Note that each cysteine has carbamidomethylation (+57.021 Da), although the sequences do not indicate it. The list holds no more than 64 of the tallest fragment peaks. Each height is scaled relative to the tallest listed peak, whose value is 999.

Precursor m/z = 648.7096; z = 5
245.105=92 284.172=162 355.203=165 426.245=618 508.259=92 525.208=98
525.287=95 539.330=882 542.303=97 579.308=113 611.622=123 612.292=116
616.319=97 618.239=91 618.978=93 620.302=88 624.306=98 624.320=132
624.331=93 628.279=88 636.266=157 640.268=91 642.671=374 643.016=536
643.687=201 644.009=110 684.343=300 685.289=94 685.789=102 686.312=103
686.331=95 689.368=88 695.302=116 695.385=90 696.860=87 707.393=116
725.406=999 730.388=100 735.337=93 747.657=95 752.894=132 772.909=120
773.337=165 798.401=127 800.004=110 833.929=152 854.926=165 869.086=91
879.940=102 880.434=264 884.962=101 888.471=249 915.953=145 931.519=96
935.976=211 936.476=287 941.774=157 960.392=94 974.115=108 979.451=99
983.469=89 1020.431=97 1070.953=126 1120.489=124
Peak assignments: [(284.172, "y2"), (355.203, "y3"), (426.245, "y4"), (539.330, "y5"), (624.320, "y16³⁺"), (685.289, "b12²⁺"), (685.789, "b12²⁺ isotope"), (725.406, "y6"), (730.388, "y12²⁺"), (888.471, "y7"), (935.976, "y16²⁺"), (936.476, "y16²⁺ isotope"), (979.451, "y25³⁺")]
Sequence: VGFNNSEYHSYAPEANKNTDLYWLAAHK
ID confidence: 0.90
Mods: none
Theoretical neutral mass: 3238.5108 Da
Error: +0.2 ppm
Explained intensity: 38%
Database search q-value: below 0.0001
Order taken from the database: V1-F3, N4-A12, P13-N16, K17-L21, H27-K28

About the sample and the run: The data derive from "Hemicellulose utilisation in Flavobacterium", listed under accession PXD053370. Sample source (organism): Flavobacterium sp. F52. Proteins were subjected to digestion with trypsin. The instrument in this experiment was Orbitrap Fusion.